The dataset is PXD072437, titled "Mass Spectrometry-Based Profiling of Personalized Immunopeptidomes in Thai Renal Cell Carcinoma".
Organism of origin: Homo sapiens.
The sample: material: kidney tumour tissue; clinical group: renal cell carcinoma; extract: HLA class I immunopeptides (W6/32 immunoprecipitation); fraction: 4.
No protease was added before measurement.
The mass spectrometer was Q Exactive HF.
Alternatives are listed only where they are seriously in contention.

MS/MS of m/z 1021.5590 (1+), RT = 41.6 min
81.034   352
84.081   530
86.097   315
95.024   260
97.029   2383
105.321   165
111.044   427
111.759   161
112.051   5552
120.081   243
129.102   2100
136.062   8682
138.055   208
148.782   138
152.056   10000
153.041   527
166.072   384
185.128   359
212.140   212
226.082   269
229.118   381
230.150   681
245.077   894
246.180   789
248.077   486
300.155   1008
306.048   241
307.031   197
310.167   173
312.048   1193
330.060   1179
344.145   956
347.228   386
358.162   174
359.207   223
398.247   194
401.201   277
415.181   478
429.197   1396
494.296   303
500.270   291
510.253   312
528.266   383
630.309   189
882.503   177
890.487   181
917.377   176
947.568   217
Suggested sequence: ALDEVFTKV
How sure: 90%
Monoisotopic mass: 1020.5492 Da; Mass error: +2.5 ppm; Explained intensity: 14%; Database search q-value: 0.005; Protein: Neudesin (NENF, Q9UMX5); Taxon: Homo sapiens; Stretches of unproven order: A1-L2, K8-V9
Assignments: K-NH3 immonium 84.081, L/I immonium 86.097, F immonium 120.081, b2 185.128, y2 246.180, b3 300.155, y3 347.228, a4 401.201, b4 429.197, y4 494.296, a5 500.270, b5-H2O 510.253, b5 528.266